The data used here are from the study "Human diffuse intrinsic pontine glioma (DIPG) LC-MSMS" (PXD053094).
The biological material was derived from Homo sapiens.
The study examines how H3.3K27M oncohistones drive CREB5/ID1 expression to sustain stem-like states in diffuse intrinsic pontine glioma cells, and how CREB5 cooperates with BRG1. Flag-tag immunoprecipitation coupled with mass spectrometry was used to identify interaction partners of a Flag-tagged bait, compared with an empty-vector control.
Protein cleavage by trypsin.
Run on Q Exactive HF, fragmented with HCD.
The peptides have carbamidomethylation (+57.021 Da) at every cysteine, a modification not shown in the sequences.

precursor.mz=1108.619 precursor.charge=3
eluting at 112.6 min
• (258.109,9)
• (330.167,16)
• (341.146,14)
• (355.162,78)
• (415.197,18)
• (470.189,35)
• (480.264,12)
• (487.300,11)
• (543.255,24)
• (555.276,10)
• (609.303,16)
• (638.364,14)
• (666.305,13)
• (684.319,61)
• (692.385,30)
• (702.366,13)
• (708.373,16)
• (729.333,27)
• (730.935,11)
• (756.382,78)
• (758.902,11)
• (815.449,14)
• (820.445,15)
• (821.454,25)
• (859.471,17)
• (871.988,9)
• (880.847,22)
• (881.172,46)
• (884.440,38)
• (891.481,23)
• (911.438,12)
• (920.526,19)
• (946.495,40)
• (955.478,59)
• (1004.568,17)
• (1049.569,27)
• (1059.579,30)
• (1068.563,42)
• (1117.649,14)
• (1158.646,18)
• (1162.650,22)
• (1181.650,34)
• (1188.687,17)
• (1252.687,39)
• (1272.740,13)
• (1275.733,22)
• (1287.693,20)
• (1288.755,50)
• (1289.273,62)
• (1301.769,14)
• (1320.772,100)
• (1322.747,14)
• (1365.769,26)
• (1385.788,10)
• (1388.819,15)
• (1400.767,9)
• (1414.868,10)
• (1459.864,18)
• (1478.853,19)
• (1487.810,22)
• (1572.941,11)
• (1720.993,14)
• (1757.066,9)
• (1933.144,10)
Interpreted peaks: 756.382 y6 | 884.440 y7 +Q | 955.478 y8 +A | 1068.563 y9 +L | 1181.650 y10 +L | 1252.687 y11 +A | 1365.769 y12 +L | 1478.853 y13 +L | 1720.993 y15 +EI | 1933.144 y17 +LV | 1320.772 y23(2+) | 330.167 b3 +TID | 555.276 b5 +PQ | 684.319 b6 +E | 692.385 y6-64 | 820.445 y7-64 | 891.481 y8-64 | 1004.568 y9-64 | 1117.649 y10-64 | 1188.687 y11-64 | 1301.769 y12-64 | 730.935 y13-18(2+) | 1288.755 y23-64(2+) | 666.305 b6-18 | 341.146 internal DPQ | 355.162 internal PQE | 415.197 internal WVE | 470.189 internal DPQE | 480.264 internal PPWV | 609.303 internal PPWVE | 708.373 internal PPWVEV
Top candidate: TIDPQEPPWVEVLVEILLALLAQPSHLM(+15.99)R (prob. 90%)
Backbone bonds with an ion: 13 of 28 | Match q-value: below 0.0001 | Measured neutral mass: 3322.835 Da | Residues the ladder does not order: T1-D3, P4-Q5, P7-V12, L13-V14, E15-I16, P24-R29